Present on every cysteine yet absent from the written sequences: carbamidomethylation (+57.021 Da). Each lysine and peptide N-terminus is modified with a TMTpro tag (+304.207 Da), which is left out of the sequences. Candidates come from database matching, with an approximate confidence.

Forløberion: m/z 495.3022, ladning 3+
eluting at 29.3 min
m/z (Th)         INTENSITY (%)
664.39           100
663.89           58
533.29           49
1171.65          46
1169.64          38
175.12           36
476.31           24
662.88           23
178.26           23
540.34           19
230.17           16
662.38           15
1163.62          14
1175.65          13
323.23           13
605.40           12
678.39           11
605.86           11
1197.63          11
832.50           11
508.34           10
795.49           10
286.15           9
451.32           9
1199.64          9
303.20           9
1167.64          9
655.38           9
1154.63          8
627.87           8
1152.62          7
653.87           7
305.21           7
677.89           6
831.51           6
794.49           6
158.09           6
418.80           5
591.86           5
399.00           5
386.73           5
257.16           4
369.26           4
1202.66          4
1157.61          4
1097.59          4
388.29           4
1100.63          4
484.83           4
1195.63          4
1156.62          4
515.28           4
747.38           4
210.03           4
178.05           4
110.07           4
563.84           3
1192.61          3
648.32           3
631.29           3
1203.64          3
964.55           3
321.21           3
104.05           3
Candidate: KVDQMVR, probability 99%
Mods: only the fixed ones
Elemental formula: C52[13C]14H116N14[15N]4O17S
Precursor error: +0.7 ppm
Share of listed intensity explained: 23%
Bonds covered: 6 of 6
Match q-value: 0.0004
Assignments: 175.12 y1 +R | 533.29 y4 +QMV | 648.32 y5 +D | 747.38 y6 +V | 369.26 b1++ +K | 418.80 b2++ +V | 476.31 b3++ +D | 540.34 b4++ +Q | 605.86 b5++ +M | 158.09 y1-NH3 | 257.16 y2-NH3 | 515.28 y4-H2O | 631.29 y5-NH3 | 104.05 imm. M | 305.21 cleaved tag

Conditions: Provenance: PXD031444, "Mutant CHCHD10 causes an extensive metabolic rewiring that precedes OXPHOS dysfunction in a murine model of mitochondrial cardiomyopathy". Sample: Mus musculus. Sample details: material: heart. The sample was digested using trypsin. Tandem mass spectra were obtained on Orbitrap Fusion Lumos by means of HCD fragmentation.